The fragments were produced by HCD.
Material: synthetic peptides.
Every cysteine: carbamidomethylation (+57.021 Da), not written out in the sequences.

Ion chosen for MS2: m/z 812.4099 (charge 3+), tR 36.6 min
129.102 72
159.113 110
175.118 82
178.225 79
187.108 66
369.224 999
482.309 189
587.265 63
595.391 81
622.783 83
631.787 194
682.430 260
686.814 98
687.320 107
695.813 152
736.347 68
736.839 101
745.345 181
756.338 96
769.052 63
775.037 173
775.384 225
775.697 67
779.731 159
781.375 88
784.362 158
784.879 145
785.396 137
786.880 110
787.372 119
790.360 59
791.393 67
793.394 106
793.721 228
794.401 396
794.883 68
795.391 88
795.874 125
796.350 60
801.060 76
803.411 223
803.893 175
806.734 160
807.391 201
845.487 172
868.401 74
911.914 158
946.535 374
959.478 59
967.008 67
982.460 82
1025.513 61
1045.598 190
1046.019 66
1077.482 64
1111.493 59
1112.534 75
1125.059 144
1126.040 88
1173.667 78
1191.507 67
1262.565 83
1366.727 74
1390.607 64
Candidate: SVSATDRDSGTNAQVTYSLLPPR (0.99)
Elemental formula: C102H167N31O38 | Calculated mass: 2434.2088 Da | Error: -0.4 ppm | Bond coverage: 13 of 22 | Neutral mass: 2434.208 Da | Order taken from the database: S1-V2, S3-A4, T5-T11
Peaks accounted for:
129.102 72 ?
159.113 110 a(2)
175.118 82 y(1)
178.225 79 ?
187.108 66 b(2)
369.224 999 y(3)
482.309 189 y(4)
587.265 63 b(12)-H2O++
595.391 81 y(5)
622.783 83 b(13)-H2O++
631.787 194 b(13)++
682.430 260 y(6)
686.814 98 b(14)-H2O++
687.320 107 b(14)-H2O++ M+1
695.813 152 b(14)++
736.347 68 b(15)-H2O++
736.839 101 b(15)-NH3++
745.345 181 b(15)++
756.338 96 ?
769.052 63 ?
775.037 173 ?
775.384 225 ?
775.697 67 ?
779.731 159 ?
781.375 88 ?
784.362 158 ?
784.879 145 ?
785.396 137 ?
786.880 110 ?
787.372 119 ?
790.360 59 ?
791.393 67 ?
793.394 106 ?
793.721 228 ?
794.401 396 ?
794.883 68 ?
795.391 88 ?
795.874 125 b(16)++
796.350 60 ?
801.060 76 ?
803.411 223 ?
803.893 175 ?
806.734 160 parent-NH3+++
807.391 201 ?
845.487 172 y(7)
868.401 74 b(17)-H2O++
911.914 158 b(18)-H2O++
946.535 374 y(8)
959.478 59 ?
967.008 67 ?
982.460 82 ?
1025.513 61 ?
1045.598 190 y(9)
1046.019 66 y(19)++
1077.482 64 b(11)
1111.493 59 ?
1112.534 75 ?
1125.059 144 y(21)++
1126.040 88 ?
1173.667 78 y(10)
1191.507 67 b(12)
1262.565 83 b(13)
1366.727 74 ?
1390.607 64 b(14)